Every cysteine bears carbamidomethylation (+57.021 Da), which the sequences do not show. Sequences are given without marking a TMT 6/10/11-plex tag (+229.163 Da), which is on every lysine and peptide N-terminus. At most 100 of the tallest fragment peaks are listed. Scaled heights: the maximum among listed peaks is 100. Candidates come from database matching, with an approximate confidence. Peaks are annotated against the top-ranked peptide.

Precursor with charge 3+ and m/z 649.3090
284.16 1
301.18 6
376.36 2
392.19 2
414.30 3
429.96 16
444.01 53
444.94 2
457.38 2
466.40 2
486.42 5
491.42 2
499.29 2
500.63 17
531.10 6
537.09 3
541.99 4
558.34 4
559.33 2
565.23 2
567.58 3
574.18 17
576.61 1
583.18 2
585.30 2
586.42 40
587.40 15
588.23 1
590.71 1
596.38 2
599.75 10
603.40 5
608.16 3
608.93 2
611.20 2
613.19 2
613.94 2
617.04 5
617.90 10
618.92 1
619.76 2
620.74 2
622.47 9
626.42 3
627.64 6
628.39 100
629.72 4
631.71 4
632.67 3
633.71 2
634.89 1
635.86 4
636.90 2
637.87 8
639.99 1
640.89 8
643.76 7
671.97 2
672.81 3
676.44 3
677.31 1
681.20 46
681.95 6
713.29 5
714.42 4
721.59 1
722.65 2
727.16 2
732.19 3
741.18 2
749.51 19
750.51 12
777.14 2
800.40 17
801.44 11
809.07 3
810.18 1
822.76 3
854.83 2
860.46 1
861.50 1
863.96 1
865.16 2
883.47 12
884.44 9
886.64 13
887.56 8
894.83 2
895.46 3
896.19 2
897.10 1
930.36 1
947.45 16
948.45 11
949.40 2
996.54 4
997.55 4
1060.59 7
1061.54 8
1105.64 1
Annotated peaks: b_5++ = 444.01, y_10++ = 681.20, b_3 = 586.42, b_4 = 749.51, b_7++ = 574.18, b_6++ = 500.63, y_6 = 800.40, y_7 = 947.45, b_3 isotope = 587.40, b_12++ or b_5 = 886.64, y_6 isotope = 801.44, y_7 isotope = 948.45, y_9++ = 599.75, y_8 = 1060.59, y_5 = 713.29, a_3 = 558.34, y_4 = 626.42, b_2 = 457.38
Proposed peptide: VQEYHIM[Oxidation]SSCYQR
Confidence: 99%
Backbone bonds with an ion: 8 of 12 | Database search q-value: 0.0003 | From protein: Fanconi anemia group D2 protein (FANCD2, Q9BXW9) | Position in protein: 1052-1064 | Measured neutral mass: 1944.905 Da | Residues the ladder does not order: V1-Q2, C10-R13

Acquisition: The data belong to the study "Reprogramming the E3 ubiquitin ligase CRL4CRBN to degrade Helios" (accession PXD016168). The sample originates from Homo sapiens. Proteins were cut into peptides with trypsin. Fragmentation was carried out by CID, with Orbitrap Fusion Lumos as the instrument. MS2 resolution: low (0.5 m/z tolerance).